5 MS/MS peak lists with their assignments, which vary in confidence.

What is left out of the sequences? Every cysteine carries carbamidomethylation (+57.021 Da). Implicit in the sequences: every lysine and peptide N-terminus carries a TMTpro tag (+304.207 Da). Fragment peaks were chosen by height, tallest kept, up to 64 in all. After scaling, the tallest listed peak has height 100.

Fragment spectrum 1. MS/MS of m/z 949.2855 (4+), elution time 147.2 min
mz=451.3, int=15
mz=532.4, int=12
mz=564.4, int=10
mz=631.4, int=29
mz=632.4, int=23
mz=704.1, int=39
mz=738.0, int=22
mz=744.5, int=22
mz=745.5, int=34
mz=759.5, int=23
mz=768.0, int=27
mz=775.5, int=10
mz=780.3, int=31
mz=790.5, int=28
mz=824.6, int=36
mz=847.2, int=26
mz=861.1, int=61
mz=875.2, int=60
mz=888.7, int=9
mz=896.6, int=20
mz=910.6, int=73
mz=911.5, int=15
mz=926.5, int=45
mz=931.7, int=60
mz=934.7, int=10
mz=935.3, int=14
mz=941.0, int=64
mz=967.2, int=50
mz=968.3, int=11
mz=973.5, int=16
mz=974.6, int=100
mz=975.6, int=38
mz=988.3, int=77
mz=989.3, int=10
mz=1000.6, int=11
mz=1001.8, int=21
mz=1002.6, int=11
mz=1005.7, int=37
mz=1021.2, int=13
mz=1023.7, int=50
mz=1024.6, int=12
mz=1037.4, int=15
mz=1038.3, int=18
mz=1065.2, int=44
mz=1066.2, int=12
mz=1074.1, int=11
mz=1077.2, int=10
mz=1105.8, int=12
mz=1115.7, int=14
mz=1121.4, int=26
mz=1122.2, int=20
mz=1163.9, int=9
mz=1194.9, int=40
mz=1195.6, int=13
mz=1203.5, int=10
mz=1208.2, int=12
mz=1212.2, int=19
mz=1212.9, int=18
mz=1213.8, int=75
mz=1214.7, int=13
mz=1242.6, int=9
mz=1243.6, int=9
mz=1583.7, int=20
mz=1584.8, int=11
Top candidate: ECAN(deam)GYLELLDHVLLTLQKPSPELK
ID confidence: 0.95
PTMs: deamidation on N4
Bonds covered: 17 of 24
From protein: Talin-1 (TLN1, Q9Y490)
Stretches of unproven order: E1-N4, G5-Y6, L7-E8, P22-E23
Fragment assignments:
mz=451.3, int=15, ann=y(1)+
mz=532.4, int=12, ann=unassigned
mz=564.4, int=10, ann=y(2)+
mz=631.4, int=29, ann=unassigned
mz=632.4, int=23, ann=unassigned
mz=704.1, int=39, ann=y(7)++
mz=738.0, int=22, ann=y(14)+++
mz=744.5, int=22, ann=unassigned
mz=745.5, int=34, ann=unassigned
mz=759.5, int=23, ann=unassigned
mz=768.0, int=27, ann=y(8)++
mz=775.5, int=10, ann=unassigned
mz=780.3, int=31, ann=b(4)+
mz=790.5, int=28, ann=y(4)+
mz=824.6, int=36, ann=y(9)++
mz=847.2, int=26, ann=unassigned
mz=861.1, int=61, ann=b(12)++
mz=875.2, int=60, ann=y(10)++
mz=888.7, int=9, ann=unassigned
mz=896.6, int=20, ann=unassigned
mz=910.6, int=73, ann=b(13)++
mz=911.5, int=15, ann=unassigned
mz=926.5, int=45, ann=unassigned
mz=931.7, int=60, ann=y(11)++
mz=934.7, int=10, ann=unassigned
mz=935.3, int=14, ann=unassigned
mz=941.0, int=64, ann=b(19)+++
mz=967.2, int=50, ann=b(14)++
mz=968.3, int=11, ann=unassigned
mz=973.5, int=16, ann=b(20)+++
mz=974.6, int=100, ann=y(6)+
mz=975.6, int=38, ann=y(6)+ M+1
mz=988.3, int=77, ann=y(12)++
mz=989.3, int=10, ann=unassigned
mz=1000.6, int=11, ann=b(6)+
mz=1001.8, int=21, ann=unassigned
mz=1002.6, int=11, ann=unassigned
mz=1005.7, int=37, ann=y(21)+++
mz=1021.2, int=13, ann=unassigned
mz=1023.7, int=50, ann=b(15)++
mz=1024.6, int=12, ann=unassigned
mz=1037.4, int=15, ann=unassigned
mz=1038.3, int=18, ann=unassigned
mz=1065.2, int=44, ann=b(16)-H2O++
mz=1066.2, int=12, ann=unassigned
mz=1074.1, int=11, ann=b(16)++
mz=1077.2, int=10, ann=unassigned
mz=1105.8, int=12, ann=unassigned
mz=1115.7, int=14, ann=unassigned
mz=1121.4, int=26, ann=unassigned
mz=1122.2, int=20, ann=unassigned
mz=1163.9, int=9, ann=y(15)++
mz=1194.9, int=40, ann=b(18)++
mz=1195.6, int=13, ann=unassigned
mz=1203.5, int=10, ann=unassigned
mz=1208.2, int=12, ann=unassigned
mz=1212.2, int=19, ann=unassigned
mz=1212.9, int=18, ann=unassigned
mz=1213.8, int=75, ann=unassigned
mz=1214.7, int=13, ann=unassigned
mz=1242.6, int=9, ann=b(8)+
mz=1243.6, int=9, ann=b(8)+ M+1
mz=1583.7, int=20, ann=b(11)+
mz=1584.8, int=11, ann=b(11)+ M+1

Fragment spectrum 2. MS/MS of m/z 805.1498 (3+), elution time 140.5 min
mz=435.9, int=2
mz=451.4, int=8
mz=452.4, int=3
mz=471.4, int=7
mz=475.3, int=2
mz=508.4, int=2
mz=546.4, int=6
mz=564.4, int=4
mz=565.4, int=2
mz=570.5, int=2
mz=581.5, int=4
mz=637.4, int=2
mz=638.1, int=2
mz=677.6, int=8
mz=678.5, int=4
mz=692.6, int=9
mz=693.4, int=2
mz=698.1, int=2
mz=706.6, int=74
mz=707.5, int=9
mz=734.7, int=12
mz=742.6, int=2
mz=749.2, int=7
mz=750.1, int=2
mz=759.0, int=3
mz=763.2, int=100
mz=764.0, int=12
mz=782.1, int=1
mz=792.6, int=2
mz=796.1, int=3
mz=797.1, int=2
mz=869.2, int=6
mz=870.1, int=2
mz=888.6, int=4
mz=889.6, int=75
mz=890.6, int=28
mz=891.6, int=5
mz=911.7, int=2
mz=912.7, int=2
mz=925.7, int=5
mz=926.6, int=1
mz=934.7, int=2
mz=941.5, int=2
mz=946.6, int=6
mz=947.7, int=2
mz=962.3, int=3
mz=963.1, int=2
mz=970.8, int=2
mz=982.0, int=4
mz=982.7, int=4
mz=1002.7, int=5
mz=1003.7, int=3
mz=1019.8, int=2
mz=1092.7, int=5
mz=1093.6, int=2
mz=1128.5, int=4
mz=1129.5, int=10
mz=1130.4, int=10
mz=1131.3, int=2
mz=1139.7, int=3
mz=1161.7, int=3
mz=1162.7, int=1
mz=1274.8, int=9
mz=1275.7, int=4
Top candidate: not identified

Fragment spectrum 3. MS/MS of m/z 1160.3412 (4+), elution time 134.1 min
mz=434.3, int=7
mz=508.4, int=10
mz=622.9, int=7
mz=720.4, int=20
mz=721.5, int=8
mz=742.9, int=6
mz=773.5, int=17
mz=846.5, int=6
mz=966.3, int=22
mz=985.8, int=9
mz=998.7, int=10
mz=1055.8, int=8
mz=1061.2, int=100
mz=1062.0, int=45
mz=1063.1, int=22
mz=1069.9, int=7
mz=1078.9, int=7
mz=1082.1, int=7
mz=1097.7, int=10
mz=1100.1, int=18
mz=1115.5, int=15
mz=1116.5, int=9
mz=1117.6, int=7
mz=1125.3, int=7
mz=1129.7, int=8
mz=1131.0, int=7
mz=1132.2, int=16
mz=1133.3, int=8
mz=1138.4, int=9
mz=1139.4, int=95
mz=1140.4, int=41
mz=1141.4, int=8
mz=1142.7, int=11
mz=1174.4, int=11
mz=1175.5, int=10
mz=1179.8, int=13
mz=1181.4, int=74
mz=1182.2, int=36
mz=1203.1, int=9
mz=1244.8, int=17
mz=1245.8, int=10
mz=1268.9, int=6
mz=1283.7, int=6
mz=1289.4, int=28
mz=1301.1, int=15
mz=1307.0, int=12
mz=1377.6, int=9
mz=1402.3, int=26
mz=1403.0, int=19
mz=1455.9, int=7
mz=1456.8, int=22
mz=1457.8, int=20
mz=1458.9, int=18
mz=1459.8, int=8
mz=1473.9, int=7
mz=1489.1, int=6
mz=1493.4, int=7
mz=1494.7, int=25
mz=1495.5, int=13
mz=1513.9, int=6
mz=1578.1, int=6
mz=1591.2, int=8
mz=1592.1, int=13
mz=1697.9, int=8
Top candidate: EPLEPLNFPDPEYKEEEEDQDIQGEISHPDGK as its M+2 isotope
ID confidence: 0.75
Other contenders: EPLEPLN(deam)FPDPEYKEEEEDQDIQGEISHPDGK as its M+1 isotope, probability 0.10
Either deamidation, or the instrument picked a heavier isotope.
From protein: Centrosomal P4.1-associated protein (CPAP, Q9HC77)
Fragment assignments (top candidate):
mz=434.3, int=7, ann=unassigned
mz=508.4, int=10, ann=y(2)+
mz=622.9, int=7, ann=unassigned
mz=720.4, int=20, ann=y(4)+
mz=721.5, int=8, ann=y(4)+ M+1
mz=742.9, int=6, ann=y(11)++
mz=773.5, int=17, ann=b(4)+
mz=846.5, int=6, ann=unassigned
mz=966.3, int=22, ann=unassigned
mz=985.8, int=9, ann=y(20)+++
mz=998.7, int=10, ann=unassigned
mz=1055.8, int=8, ann=unassigned
mz=1061.2, int=100, ann=y(22)+++
mz=1062.0, int=45, ann=unassigned
mz=1063.1, int=22, ann=unassigned
mz=1069.9, int=7, ann=unassigned
mz=1078.9, int=7, ann=unassigned
mz=1082.1, int=7, ann=unassigned
mz=1097.7, int=10, ann=b(7)+
mz=1100.1, int=18, ann=unassigned
mz=1115.5, int=15, ann=y(17)++
mz=1116.5, int=9, ann=unassigned
mz=1117.6, int=7, ann=unassigned
mz=1125.3, int=7, ann=unassigned
mz=1129.7, int=8, ann=unassigned
mz=1131.0, int=7, ann=unassigned
mz=1132.2, int=16, ann=unassigned
mz=1133.3, int=8, ann=unassigned
mz=1138.4, int=9, ann=unassigned
mz=1139.4, int=95, ann=b(14)++
mz=1140.4, int=41, ann=unassigned
mz=1141.4, int=8, ann=unassigned
mz=1142.7, int=11, ann=unassigned
mz=1174.4, int=11, ann=unassigned
mz=1175.5, int=10, ann=unassigned
mz=1179.8, int=13, ann=unassigned
mz=1181.4, int=74, ann=unassigned
mz=1182.2, int=36, ann=unassigned
mz=1203.1, int=9, ann=unassigned
mz=1244.8, int=17, ann=b(8)+
mz=1245.8, int=10, ann=b(8)+ M+1
mz=1268.9, int=6, ann=b(16)++
mz=1283.7, int=6, ann=unassigned
mz=1289.4, int=28, ann=unassigned
mz=1301.1, int=15, ann=unassigned
mz=1307.0, int=12, ann=unassigned
mz=1377.6, int=9, ann=unassigned
mz=1402.3, int=26, ann=unassigned
mz=1403.0, int=19, ann=unassigned
mz=1455.9, int=7, ann=unassigned
mz=1456.8, int=22, ann=b(10)+
mz=1457.8, int=20, ann=b(10)+ M+1
mz=1458.9, int=18, ann=unassigned
mz=1459.8, int=8, ann=unassigned
mz=1473.9, int=7, ann=unassigned
mz=1489.1, int=6, ann=unassigned
mz=1493.4, int=7, ann=unassigned
mz=1494.7, int=25, ann=unassigned
mz=1495.5, int=13, ann=unassigned
mz=1513.9, int=6, ann=unassigned
mz=1578.1, int=6, ann=unassigned
mz=1591.2, int=8, ann=y(22)++
mz=1592.1, int=13, ann=unassigned
mz=1697.9, int=8, ann=unassigned

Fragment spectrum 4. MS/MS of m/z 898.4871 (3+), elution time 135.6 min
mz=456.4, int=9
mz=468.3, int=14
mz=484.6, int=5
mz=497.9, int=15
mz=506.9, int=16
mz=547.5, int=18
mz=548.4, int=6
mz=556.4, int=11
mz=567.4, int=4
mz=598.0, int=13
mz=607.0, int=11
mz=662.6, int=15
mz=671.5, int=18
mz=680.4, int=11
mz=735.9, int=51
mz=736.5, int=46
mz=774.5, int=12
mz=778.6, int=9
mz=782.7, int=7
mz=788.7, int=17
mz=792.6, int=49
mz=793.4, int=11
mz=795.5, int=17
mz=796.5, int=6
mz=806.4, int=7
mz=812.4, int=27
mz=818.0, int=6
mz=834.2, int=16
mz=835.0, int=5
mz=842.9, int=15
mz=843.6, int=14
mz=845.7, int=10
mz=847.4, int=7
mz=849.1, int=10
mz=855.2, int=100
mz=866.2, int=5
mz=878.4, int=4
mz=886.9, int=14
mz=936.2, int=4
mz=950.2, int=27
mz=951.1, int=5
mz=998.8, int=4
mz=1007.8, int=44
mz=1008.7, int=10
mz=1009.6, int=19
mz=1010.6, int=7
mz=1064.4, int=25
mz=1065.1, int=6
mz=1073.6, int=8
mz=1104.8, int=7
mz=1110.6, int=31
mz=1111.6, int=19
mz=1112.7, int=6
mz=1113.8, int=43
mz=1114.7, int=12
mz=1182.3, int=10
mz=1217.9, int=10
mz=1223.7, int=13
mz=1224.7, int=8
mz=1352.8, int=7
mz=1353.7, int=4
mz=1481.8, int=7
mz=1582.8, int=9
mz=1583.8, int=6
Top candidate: LQVEHTVTEEITDVDLVHAQI
ID confidence: 0.99
PTMs: only the fixed ones
Bonds covered: 16 of 20
From protein: Pyruvate carboxylase, mitochondrial (PC, P11498)
Stretches of unproven order: L1-E4, D13-V14
Fragment assignments:
mz=456.4, int=9, ann=b(5)++
mz=468.3, int=14, ann=y(4)+
mz=484.6, int=5, ann=unassigned
mz=497.9, int=15, ann=unassigned
mz=506.9, int=16, ann=b(6)++
mz=547.5, int=18, ann=unassigned
mz=548.4, int=6, ann=unassigned
mz=556.4, int=11, ann=unassigned
mz=567.4, int=4, ann=y(5)+
mz=598.0, int=13, ann=unassigned
mz=607.0, int=11, ann=b(8)++
mz=662.6, int=15, ann=unassigned
mz=671.5, int=18, ann=b(9)++
mz=680.4, int=11, ann=y(6)+
mz=735.9, int=51, ann=b(10)++
mz=736.5, int=46, ann=unassigned
mz=774.5, int=12, ann=b(4)+
mz=778.6, int=9, ann=unassigned
mz=782.7, int=7, ann=unassigned
mz=788.7, int=17, ann=b(18)+++
mz=792.6, int=49, ann=b(11)++
mz=793.4, int=11, ann=unassigned
mz=795.5, int=17, ann=y(7)+
mz=796.5, int=6, ann=y(7)+ M+1
mz=806.4, int=7, ann=unassigned
mz=812.4, int=27, ann=b(19)+++
mz=818.0, int=6, ann=unassigned
mz=834.2, int=16, ann=b(12)-H2O++
mz=835.0, int=5, ann=unassigned
mz=842.9, int=15, ann=b(12)++
mz=843.6, int=14, ann=unassigned
mz=845.7, int=10, ann=unassigned
mz=847.4, int=7, ann=unassigned
mz=849.1, int=10, ann=unassigned
mz=855.2, int=100, ann=b(20)+++
mz=866.2, int=5, ann=unassigned
mz=878.4, int=4, ann=unassigned
mz=886.9, int=14, ann=unassigned
mz=936.2, int=4, ann=unassigned
mz=950.2, int=27, ann=b(14)++
mz=951.1, int=5, ann=unassigned
mz=998.8, int=4, ann=unassigned
mz=1007.8, int=44, ann=b(15)++
mz=1008.7, int=10, ann=unassigned
mz=1009.6, int=19, ann=y(9)+
mz=1010.6, int=7, ann=y(9)+ M+1
mz=1064.4, int=25, ann=b(16)++
mz=1065.1, int=6, ann=unassigned
mz=1073.6, int=8, ann=unassigned
mz=1104.8, int=7, ann=b(17)-H2O++
mz=1110.6, int=31, ann=y(10)+
mz=1111.6, int=19, ann=unassigned
mz=1112.7, int=6, ann=unassigned
mz=1113.8, int=43, ann=b(17)++
mz=1114.7, int=12, ann=unassigned
mz=1182.3, int=10, ann=b(18)++
mz=1217.9, int=10, ann=b(19)++
mz=1223.7, int=13, ann=y(11)+
mz=1224.7, int=8, ann=y(11)+ M+1
mz=1352.8, int=7, ann=y(12)+
mz=1353.7, int=4, ann=y(12)+ M+1
mz=1481.8, int=7, ann=y(13)+
mz=1582.8, int=9, ann=y(14)+
mz=1583.8, int=6, ann=unassigned

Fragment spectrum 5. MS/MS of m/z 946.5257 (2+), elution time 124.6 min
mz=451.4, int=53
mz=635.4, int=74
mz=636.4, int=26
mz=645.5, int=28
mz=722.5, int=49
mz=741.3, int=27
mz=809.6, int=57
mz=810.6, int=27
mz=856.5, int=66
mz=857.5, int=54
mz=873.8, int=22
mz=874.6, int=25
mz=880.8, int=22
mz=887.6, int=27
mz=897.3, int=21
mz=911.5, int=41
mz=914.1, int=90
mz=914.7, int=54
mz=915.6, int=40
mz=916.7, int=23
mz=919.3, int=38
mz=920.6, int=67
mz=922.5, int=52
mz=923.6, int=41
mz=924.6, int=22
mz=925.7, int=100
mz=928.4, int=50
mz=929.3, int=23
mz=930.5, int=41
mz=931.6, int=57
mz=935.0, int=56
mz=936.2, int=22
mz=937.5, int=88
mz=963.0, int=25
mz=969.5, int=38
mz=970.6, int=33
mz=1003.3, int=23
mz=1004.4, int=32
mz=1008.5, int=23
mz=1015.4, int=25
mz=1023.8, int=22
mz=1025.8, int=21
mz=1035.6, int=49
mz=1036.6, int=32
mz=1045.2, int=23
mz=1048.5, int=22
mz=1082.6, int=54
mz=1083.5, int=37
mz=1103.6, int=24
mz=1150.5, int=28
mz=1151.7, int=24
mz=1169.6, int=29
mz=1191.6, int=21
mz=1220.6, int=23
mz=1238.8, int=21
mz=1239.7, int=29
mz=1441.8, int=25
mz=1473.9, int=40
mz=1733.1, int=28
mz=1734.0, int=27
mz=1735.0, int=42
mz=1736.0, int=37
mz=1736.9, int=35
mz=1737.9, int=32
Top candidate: AAMYDIISSPSK as its M+1 isotope
ID confidence: 0.99
PTMs: only the fixed ones
Bonds covered: 7 of 11
From protein: Nipped-B-like protein (NIPBL, Q6KC79)
Stretches of unproven order: A1-Y4, P10-S11
Fragment assignments:
mz=451.4, int=53, ann=y(1)+
mz=635.4, int=74, ann=y(3)+
mz=636.4, int=26, ann=y(3)+ M+1
mz=645.5, int=28, ann=unassigned
mz=722.5, int=49, ann=y(4)+
mz=741.3, int=27, ann=b(4)+
mz=809.6, int=57, ann=y(5)+
mz=810.6, int=27, ann=y(5)+ M+1
mz=856.5, int=66, ann=b(5)+
mz=857.5, int=54, ann=unassigned
mz=873.8, int=22, ann=unassigned
mz=874.6, int=25, ann=unassigned
mz=880.8, int=22, ann=unassigned
mz=887.6, int=27, ann=unassigned
mz=897.3, int=21, ann=unassigned
mz=911.5, int=41, ann=unassigned
mz=914.1, int=90, ann=unassigned
mz=914.7, int=54, ann=unassigned
mz=915.6, int=40, ann=unassigned
mz=916.7, int=23, ann=unassigned
mz=919.3, int=38, ann=unassigned
mz=920.6, int=67, ann=unassigned
mz=922.5, int=52, ann=y(6)+
mz=923.6, int=41, ann=unassigned
mz=924.6, int=22, ann=unassigned
mz=925.7, int=100, ann=unassigned
mz=928.4, int=50, ann=unassigned
mz=929.3, int=23, ann=unassigned
mz=930.5, int=41, ann=unassigned
mz=931.6, int=57, ann=unassigned
mz=935.0, int=56, ann=unassigned
mz=936.2, int=22, ann=unassigned
mz=937.5, int=88, ann=unassigned
mz=963.0, int=25, ann=unassigned
mz=969.5, int=38, ann=b(6)+
mz=970.6, int=33, ann=unassigned
mz=1003.3, int=23, ann=unassigned
mz=1004.4, int=32, ann=unassigned
mz=1008.5, int=23, ann=unassigned
mz=1015.4, int=25, ann=unassigned
mz=1023.8, int=22, ann=unassigned
mz=1025.8, int=21, ann=unassigned
mz=1035.6, int=49, ann=y(7)+
mz=1036.6, int=32, ann=y(7)+ M+1
mz=1045.2, int=23, ann=unassigned
mz=1048.5, int=22, ann=unassigned
mz=1082.6, int=54, ann=b(7)+
mz=1083.5, int=37, ann=b(7)+ M+1
mz=1103.6, int=24, ann=unassigned
mz=1150.5, int=28, ann=unassigned
mz=1151.7, int=24, ann=unassigned
mz=1169.6, int=29, ann=b(8)+
mz=1191.6, int=21, ann=unassigned
mz=1220.6, int=23, ann=unassigned
mz=1238.8, int=21, ann=unassigned
mz=1239.7, int=29, ann=unassigned
mz=1441.8, int=25, ann=unassigned
mz=1473.9, int=40, ann=unassigned
mz=1733.1, int=28, ann=unassigned
mz=1734.0, int=27, ann=unassigned
mz=1735.0, int=42, ann=unassigned
mz=1736.0, int=37, ann=unassigned
mz=1736.9, int=35, ann=unassigned
mz=1737.9, int=32, ann=unassigned

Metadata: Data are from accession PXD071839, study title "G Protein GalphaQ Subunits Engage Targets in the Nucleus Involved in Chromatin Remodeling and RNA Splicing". Organism of origin: Homo sapiens. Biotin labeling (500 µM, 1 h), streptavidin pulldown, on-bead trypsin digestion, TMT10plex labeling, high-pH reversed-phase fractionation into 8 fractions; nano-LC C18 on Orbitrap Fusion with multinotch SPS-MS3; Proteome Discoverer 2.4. The proteins were cleaved with trypsin. Tandem mass spectra were obtained on Orbitrap Fusion by means of CID fragmentation. Fragments were measured at unit resolution, so match them within 0.5 m/z.